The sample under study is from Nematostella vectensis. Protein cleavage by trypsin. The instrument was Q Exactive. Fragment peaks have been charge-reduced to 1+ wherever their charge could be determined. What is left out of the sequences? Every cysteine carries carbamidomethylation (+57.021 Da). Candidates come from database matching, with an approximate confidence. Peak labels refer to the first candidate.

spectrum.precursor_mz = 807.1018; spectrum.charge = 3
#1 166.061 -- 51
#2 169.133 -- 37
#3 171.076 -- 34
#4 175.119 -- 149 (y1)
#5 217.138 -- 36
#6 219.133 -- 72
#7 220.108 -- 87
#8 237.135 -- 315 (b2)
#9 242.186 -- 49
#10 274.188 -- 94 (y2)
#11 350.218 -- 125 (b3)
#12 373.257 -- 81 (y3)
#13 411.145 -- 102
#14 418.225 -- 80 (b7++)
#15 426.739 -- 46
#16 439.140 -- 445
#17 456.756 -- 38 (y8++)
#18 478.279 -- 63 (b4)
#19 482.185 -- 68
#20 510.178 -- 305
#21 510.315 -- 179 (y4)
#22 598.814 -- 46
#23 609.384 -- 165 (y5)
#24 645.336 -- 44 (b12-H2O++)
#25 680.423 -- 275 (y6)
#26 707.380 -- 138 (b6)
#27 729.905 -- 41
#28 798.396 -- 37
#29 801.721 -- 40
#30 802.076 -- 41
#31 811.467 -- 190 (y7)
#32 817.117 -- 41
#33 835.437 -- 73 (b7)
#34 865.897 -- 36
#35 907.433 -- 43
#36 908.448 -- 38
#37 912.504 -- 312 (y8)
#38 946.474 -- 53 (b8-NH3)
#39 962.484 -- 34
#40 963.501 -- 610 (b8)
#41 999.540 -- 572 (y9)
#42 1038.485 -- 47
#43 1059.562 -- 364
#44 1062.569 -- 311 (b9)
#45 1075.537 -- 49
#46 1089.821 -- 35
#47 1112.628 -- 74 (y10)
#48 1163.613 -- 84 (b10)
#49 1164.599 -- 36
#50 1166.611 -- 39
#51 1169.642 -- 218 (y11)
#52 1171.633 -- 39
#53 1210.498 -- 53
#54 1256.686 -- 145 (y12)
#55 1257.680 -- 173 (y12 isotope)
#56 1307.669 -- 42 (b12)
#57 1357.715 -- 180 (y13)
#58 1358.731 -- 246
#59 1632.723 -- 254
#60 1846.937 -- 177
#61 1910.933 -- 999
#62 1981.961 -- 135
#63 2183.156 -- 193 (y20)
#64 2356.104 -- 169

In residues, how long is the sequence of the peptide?
Its length is 22 residues.

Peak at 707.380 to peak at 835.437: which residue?
The peaks are 128.057 apart, matching glutamine (Q) with residue mass 128.059.

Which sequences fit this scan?
VHLQTQQQVTSGLSTMAVHVVR (99%)